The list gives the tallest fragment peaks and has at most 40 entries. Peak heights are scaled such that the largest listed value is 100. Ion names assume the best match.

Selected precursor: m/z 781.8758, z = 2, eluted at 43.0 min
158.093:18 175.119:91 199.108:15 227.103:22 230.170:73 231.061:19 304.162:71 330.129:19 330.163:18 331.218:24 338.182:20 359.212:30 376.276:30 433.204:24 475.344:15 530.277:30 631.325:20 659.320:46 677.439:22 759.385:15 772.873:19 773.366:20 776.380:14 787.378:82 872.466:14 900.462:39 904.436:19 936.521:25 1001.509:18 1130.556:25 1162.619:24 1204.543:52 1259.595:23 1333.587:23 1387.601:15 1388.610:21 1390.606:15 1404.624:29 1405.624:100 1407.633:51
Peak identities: 175.119 y1, 787.378 b5, 230.170 intact tag, 304.162 y2, 1204.543 y10, 659.320 b4, 900.462 b6, 530.277 b3, 359.212 b1, 1130.556 b8, 331.218 a1, 433.204 y3, 1259.595 b9, 773.366 prec-NH3++, 631.325 a4, 904.436 y7, 772.873 prec-H2O++, 158.093 y1-NH3, 1001.509 b7, 759.385 a5, 872.466 a6, 776.380 y6
Leading candidate: [+229.1629]-EGNEQLTEEER [99%]
Elemental formula: C60[13C]4H104N17[15N]O27 | Calculated mass: 1561.7423 Da | Bond coverage: 9 of 10 | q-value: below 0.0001 | Species: Homo sapiens | Residues whose order the peaks leave open: G2-N3

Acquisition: The biological source of the sample is Homo sapiens. Sample details: strain: HEK293; material: cell lysate; treatment: anti-myc co-immunoprecipitation (PMP22 bait); extract: anti-myc immunoprecipitate; method: TMT 6-plex, MudPIT LC-MS/MS. The protease here was trypsin. Fragmentation method: HCD.